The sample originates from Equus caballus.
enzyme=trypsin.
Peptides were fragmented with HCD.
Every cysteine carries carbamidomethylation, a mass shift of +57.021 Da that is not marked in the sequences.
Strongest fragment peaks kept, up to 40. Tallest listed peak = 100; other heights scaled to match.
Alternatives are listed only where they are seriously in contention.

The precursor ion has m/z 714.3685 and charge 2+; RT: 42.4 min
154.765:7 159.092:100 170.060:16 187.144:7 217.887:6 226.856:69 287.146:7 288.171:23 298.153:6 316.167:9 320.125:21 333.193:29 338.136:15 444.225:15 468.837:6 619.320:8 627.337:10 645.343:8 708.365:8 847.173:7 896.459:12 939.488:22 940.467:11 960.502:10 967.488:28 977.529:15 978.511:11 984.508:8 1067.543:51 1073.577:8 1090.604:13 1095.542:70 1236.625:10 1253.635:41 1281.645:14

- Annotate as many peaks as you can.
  {"159.092": "W immonium", "316.167": "y_2-NH3+", "320.125": "b_3-H2O+", "333.193": "y_2+", "338.136": "b_3+", "444.225": "y_3-NH3+", "619.320": "y_5+", "627.337": "y_10++", "708.365": "b_6+", "896.459": "b_8+", "939.488": "a_9+", "960.502": "y_8-NH3+", "967.488": "b_9+", "977.529": "y_8+", "1073.577": "y_9-NH3+", "1090.604": "y_9+", "1095.542": "b_10+", "1236.625": "y_10-NH3+", "1253.635": "a_11+", "1281.645": "b_11+"}

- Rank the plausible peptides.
  SSYLTRTSAQWK, probability 99%

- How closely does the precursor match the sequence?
  Against the calculated m/z of 714.3675, the error is +1.4 ppm.

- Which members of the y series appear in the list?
  y2, y5, y8, y9 and y10.